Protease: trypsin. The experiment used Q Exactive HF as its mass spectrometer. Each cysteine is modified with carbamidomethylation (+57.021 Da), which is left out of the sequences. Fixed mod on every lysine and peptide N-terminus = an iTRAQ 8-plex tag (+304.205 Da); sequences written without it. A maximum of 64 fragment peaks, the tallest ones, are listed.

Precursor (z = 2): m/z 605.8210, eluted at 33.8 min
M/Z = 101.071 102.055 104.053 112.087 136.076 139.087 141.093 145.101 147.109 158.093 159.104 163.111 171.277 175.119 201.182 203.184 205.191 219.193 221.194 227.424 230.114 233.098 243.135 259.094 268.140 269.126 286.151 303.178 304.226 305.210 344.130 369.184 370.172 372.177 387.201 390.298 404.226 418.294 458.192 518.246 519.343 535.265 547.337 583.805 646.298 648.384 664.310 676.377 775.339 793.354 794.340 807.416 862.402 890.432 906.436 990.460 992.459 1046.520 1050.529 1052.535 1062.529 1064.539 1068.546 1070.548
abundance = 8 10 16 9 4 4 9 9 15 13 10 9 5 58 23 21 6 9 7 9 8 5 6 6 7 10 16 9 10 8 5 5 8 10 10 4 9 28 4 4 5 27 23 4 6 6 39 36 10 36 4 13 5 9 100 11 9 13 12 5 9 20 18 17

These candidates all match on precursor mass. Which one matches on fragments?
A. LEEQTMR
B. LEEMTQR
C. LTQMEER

Candidate B: LEEMTQR. Counting the matched b and y ions gives 8 for A, 11 for B and 4 for C.

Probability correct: 99%
Assigned peaks: {"y1": 175.119, "y5": 664.310, "y6": 793.354, "b3": 676.377, "b1": 418.294, "y4": 535.265, "b2": 547.337, "imm. M": 104.053, "y2-NH3": 286.151, "b4": 807.416, "y1-NH3": 158.093, "imm. E": 102.055, "y3-NH3": 387.201, "y6-H2O": 775.339, "y3": 404.226, "imm. R-NH3": 112.087, "y2": 303.178, "int(TQ)": 230.114, "imm. Q": 101.071, "y4++": 268.140, "int(EE)": 259.094, "a3": 648.384, "y5-H2O": 646.298, "a2": 519.343, "int(MT)": 233.098, "a1": 390.298, "y4-NH3": 518.246}